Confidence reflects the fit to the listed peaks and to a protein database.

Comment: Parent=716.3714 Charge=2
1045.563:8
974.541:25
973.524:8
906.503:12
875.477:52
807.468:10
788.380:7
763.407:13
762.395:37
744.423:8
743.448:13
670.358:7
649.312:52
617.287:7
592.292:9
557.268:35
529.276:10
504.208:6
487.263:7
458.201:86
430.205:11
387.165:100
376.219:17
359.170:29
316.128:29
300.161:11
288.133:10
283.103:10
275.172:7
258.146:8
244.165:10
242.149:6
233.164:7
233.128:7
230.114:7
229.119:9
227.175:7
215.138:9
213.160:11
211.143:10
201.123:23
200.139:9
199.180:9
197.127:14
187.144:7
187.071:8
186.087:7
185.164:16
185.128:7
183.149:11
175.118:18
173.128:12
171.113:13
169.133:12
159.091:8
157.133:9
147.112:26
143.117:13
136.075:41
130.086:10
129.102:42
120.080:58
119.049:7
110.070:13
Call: (-17.03)-QGFAAVLLGSETQK [high]
Modified residues: cyclisation to pyroglutamate on the N-terminus
Chemical formula: C64H102N16O21
Precursor mass error: -8.6 ppm
Share of listed intensity explained: 66%
Cleavages seen: 10 of 13
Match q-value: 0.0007
Fragment assignments:
* 147.112 = y1
* 275.172 = y2
* 376.219 = y3
* 592.292 = y5
* 649.312 = y6
* 762.395 = y7
* 875.477 = y8
* 974.541 = y9
* 316.128 = b3
* 387.165 = b4
* 458.201 = b5
* 557.268 = b6
* 670.358 = b7
* 129.102 = y1-H2O
* 130.086 = y1-NH3
* 258.146 = y2-NH3
* 288.133 = a3
* 359.170 = a4
* 430.205 = a5
* 529.276 = a6
* 143.117 = int(AV-CO)
* 171.113 = int(AV)
* 185.164 = int(VL-CO)
* 199.180 = int(LL-CO)
* 213.160 = int(VL)
* 227.175 = int(LL)
* 230.114 = int(TQ)
* 242.149 = int(AAV)
* 120.080 = immonium F

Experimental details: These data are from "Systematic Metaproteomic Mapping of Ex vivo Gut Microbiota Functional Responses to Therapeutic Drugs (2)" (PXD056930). Experimental condition: organism: human gut metagenome; material: feces (ex vivo cultured gut microbiota). The enzyme used for digestion was trypsin. Instrument and fragmentation method: Orbitrap Exploris 480, HCD.